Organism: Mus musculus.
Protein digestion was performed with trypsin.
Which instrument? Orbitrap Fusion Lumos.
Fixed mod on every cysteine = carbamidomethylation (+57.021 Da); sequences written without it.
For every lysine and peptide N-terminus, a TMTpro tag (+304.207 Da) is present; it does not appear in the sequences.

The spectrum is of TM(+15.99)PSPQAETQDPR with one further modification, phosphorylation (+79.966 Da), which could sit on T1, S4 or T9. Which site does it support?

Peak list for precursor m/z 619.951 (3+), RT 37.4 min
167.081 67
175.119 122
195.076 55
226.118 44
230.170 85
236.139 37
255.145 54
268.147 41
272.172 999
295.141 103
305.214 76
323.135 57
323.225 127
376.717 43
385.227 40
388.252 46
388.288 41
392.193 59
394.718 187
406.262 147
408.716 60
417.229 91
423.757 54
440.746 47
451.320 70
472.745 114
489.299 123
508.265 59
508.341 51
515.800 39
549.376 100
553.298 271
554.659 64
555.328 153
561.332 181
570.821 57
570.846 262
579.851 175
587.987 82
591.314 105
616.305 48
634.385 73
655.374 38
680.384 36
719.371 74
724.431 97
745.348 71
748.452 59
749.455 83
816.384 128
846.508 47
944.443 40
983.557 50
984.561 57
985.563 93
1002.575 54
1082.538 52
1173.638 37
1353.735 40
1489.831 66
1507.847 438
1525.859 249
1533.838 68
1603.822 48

The ions b1 at 406.262 and b2 at 553.298 fit S4 and not T1. A fit to y5 at 616.305, y6 at 745.348 and y7 at 816.384 is obtained with S4 and not with T9. TM(+15.99)PS(+79.97)PQAETQDPR, with S4 as the site.

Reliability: very strong
Fragment ions: 175.119: y1; 255.145: y2-NH3; 272.172: y2; 305.214: intact tag; 406.262: b1; 489.299: b2-CH4SO; 553.298: b2; 616.305: y5; 719.371: b4-H3PO4; 745.348: y6; 816.384: y7; 944.443: y8